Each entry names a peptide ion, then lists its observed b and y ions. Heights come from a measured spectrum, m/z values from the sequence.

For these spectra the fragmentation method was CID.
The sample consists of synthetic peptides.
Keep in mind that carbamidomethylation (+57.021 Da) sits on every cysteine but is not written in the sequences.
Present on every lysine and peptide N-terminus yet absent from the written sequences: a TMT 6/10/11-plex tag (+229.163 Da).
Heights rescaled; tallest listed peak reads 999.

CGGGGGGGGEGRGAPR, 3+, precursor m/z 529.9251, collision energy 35
307.180:999 = y6++
599.787:690 = y15++
658.802:679 = b14++
400.230:577 = y4
707.328:525 = b15++
975.415:422 = b10
594.773:278 = b12++
732.330:237 = b7
272.172:206 = y2
675.308:206 = b6
390.201:196 = b1
504.244:196 = b3
561.265:196 = b4
789.351:175 = b8
846.373:175 = b9
613.353:155 = y6
623.283:155 = b13++
618.287:144 = b5
571.276:103 = y14++
175.119:93 = y1
447.222:93 = b2
343.209:82 = y3
428.723:72 = y9++
514.255:72 = y12++
457.234:62 = y10++
485.744:62 = y11++
542.766:62 = y13++
371.701:41 = y7++
1032.437:21 = b11
172.108:10 = y3++
799.417:10 = y8
1027.503:10 = y12

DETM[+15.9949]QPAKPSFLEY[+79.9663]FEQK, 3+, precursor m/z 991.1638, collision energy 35
688.368:999 = b8++
1061.555:659 = y13++
1596.755:539 = y10
910.487:260 = b12++
1265.602:250 = y7
780.445:240 = y4
850.381:230 = b5
1375.729:220 = b8
376.276:190 = y1
853.945:170 = b11++
1013.029:170 = y12++
947.434:160 = b6
975.008:160 = b13++
1023.475:160 = y5
1234.578:160 = b16++
1249.626:160 = y16++
504.334:140 = y2
345.197:130 = b1
1412.670:130 = y8
474.240:120 = b2
1096.523:120 = b14++
1298.608:120 = b17++
633.377:110 = y3
798.881:110 = y10++
977.510:100 = y11++
1152.518:100 = y6
1499.702:100 = y9
575.287:90 = b3
1018.471:80 = b7
1314.147:80 = y17++
1170.057:60 = b15++
722.323:40 = b4
576.762:30 = y6++
1125.584:30 = y14++
1199.102:30 = y15++
736.895:20 = b9++
317.192:10 = y3++
750.355:10 = y9++